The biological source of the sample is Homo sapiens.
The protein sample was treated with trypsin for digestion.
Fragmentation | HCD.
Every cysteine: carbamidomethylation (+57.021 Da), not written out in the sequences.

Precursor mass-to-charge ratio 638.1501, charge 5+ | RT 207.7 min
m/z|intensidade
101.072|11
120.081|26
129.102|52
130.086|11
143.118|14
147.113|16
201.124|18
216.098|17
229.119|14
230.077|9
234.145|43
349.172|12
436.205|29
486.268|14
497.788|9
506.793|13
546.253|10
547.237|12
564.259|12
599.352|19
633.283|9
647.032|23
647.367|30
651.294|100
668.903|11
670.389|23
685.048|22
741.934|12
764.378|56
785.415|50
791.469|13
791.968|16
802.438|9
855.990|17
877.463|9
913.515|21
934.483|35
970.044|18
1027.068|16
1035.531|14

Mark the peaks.
147.11 y1 +K, 234.15 y2 +S, 349.17 y3 +D, 436.21 y4 +S, 564.26 y5 +Q, 651.29 y6 +S, 764.38 y7 +L, 877.46 y8 +L, 934.48 y9 +G, 1035.53 y10 +T, 486.27 b4, 599.35 b5 +L, 670.39 b6 +A, 785.42 b7 +D, 913.52 b8 +K, 506.79 b9++ +V, 741.93 b13++, 791.47 b14++ +V, 855.99 b15++ +E, 970.04 b17++ +LD, 647.03 b17+++, 1027.07 b18++ +N, 685.05 b18+++, 129.10 y1-H2O, 130.09 y1-NH3, 546.25 y5-H2O, 547.24 y5-NH3, 633.28 y6-H2O, 497.79 b9-H2O++, 668.90 b12-H2O++, 201.12 int(VT), 216.10 int(SQ), 229.12 int(VE), 230.08 int(DN), 101.07 immonium Q, 647.37 b17+++ isotope, 791.97 b14++ isotope

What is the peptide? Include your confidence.
VRTELADKVTKLQVELDNVTGLLSQSDSK (confidence 99%)

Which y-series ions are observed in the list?
y1, y2, y3, y4, y5, y6, y7, y8, y9 and y10.